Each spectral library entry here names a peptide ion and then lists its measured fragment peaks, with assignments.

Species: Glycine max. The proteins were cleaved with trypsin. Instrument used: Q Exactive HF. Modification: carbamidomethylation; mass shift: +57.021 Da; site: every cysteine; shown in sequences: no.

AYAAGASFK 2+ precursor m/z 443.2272
70.066	42	?
72.082	12	?
84.045	3	?
84.081	4	imm K-NH3
86.097	8	?
87.056	3	?
101.072	2	internal AG-CO
102.055	2	?
104.053	4	?
110.072	4	?
115.087	3	internal AA-CO
120.081	5	imm F
129.066	3	internal AG
129.102	9	y1-H2O
130.086	4	y1-NH3
136.076	100	imm Y
143.082	3	internal AA
147.113	9	y1
153.102	10	?
157.097	1	?
159.113	5	?
175.119	6	?
187.108	2	?
200.103	4	internal AAG
201.106	7	?
207.113	80	a2
216.098	3	internal GAS
229.100	2	?
235.107	26	b2
240.098	3	?
243.146	2	?
267.116	4	?
269.125	4	?
271.140	3	internal AAGA
276.170	2	y2-H2O
287.134	2	internal AGAS
288.134	2	b3-H2O
294.181	11	y2
303.177	2	?
306.144	5	b3
318.682	3	?
340.161	3	?
341.218	3	?
345.156	2	?
358.170	2	?
367.209	3	?
367.708	3	?
381.213	11	y3
389.251	3	?
416.191	4	b5-H2O
440.236	4	?
452.249	2	y4
502.332	2	?
509.271	11	y5
539.303	1	?
580.308	16	y6
601.346	2	?
630.386	2	?
633.327	1	?
636.356	5	?
651.344	22	y7
700.405	1	?
733.400	3	?
Chance of being right: 0.99

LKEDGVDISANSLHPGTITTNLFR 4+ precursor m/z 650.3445
183.149	7	?
196.144	14	?
197.128	22	?
201.123	20	internal IS
214.155	22	?
235.121	7	b4-NH3^2
242.150	7	?
242.185	7	b2
246.181	13	?
249.098	8	?
251.150	7	internal LH
267.108	9	?
272.124	6	internal DGV
273.120	6	internal SAN
299.172	5	?
322.185	7	y2
338.147	8	?
338.177	7	?
355.161	6	?
371.228	6	b3
401.167	6	internal EDGV
402.272	7	?
424.232	6	y7-NH3^2
435.273	8	y3
452.226	9	internal NSLH
473.309	9	?
486.259	7	b4
489.236	11	?
489.731	7	?
495.271	6	?
516.196	6	?
523.261	8	?
544.344	10	?
545.778	6	?
546.276	9	?
549.313	18	y4
582.296	8	?
610.294	16	?
615.383	22	?
619.839	8	y11-H2O^2
642.344	13	b6
644.290	6	?
644.700	6	?
728.468	27	?
751.410	17	y6
757.372	54	b7
785.918	7	y14^2
821.432	6	y15^2
822.436	7	?
841.546	11	?
854.480	9	?
854.984	12	?
864.957	13	y16^2
865.452	18	y16^2 M+1
867.414	7	?
870.451	7	b8
978.442	14	?
980.482	6	?
1022.560	11	y9
1091.532	12	?
1102.599	8	y10-NH3
1119.615	100	y10
1139.719	7	?
1256.678	12	y11
Chance of being right: 0.99

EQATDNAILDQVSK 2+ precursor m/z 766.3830
110.071	5	?
120.081	5	?
129.066	58	?
129.102	35	y1-H2O
130.086	5	y1-NH3
136.076	19	?
145.097	7	internal AT-CO
147.076	19	?
147.113	18	y1
169.097	4	?
173.092	12	internal AT
175.119	11	?
185.128	6	internal AI
186.088	4	internal NA
186.124	5	?
212.103	19	?
213.087	4	?
216.098	10	internal DQ-CO
216.133	4	y2-H2O
223.071	13	?
234.145	38	y2
240.097	100	b2-H2O
240.134	4	?
241.081	16	b2-NH3
244.092	31	internal DQ
258.108	35	b2
270.108	11	?
283.141	4	?
294.111	4	?
299.172	9	internal NAI
301.113	15	internal DNA
311.134	40	b3-H2O
329.144	10	b3
331.122	9	internal TDN
333.213	16	y3
343.162	4	internal DQV
357.176	15	internal LDQ
370.136	5	?
377.146	5	?
388.145	11	?
394.171	17	?
402.161	12	internal ATDN
412.184	15	b4-H2O
443.260	5	y4-H2O
444.245	12	y4-NH3
456.243	6	internal LDQV
461.271	25	y4
473.197	6	?
509.197	4	?
576.299	43	y5
689.381	58	y6
712.287	31	b7-H2O
713.279	13	b7-NH3
802.465	28	y7
803.456	14	?
873.501	22	y8
876.415	18	?
987.531	17	?
1032.547	43	?
1033.536	15	?
1102.569	23	y10
1203.621	21	y11
1274.651	18	y12
1275.628	12	?
Chance of being right: 0.99

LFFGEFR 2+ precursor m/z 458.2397
70.066	2	?
72.082	2	?
86.097	86	imm L/I
102.055	1	imm E
115.087	2	?
120.081	100	imm F
130.065	3	?
136.076	2	?
158.093	5	y1-NH3
159.092	2	?
175.119	13	y1
187.071	2	internal GE
190.097	2	?
205.097	4	internal FG
233.165	53	a2
261.160	11	b2
262.159	2	?
267.149	5	internal FF-CO
289.161	2	?
295.143	2	internal FF
305.161	8	y2-NH3
322.187	22	y2
334.139	6	internal FGE
402.245	2	?
451.228	2	y3
481.207	2	internal FFGE
491.223	2	y4-NH3
508.251	20	y4
638.292	3	y5-NH3
655.319	51	y5
802.388	9	y6
Chance of being right: 0.99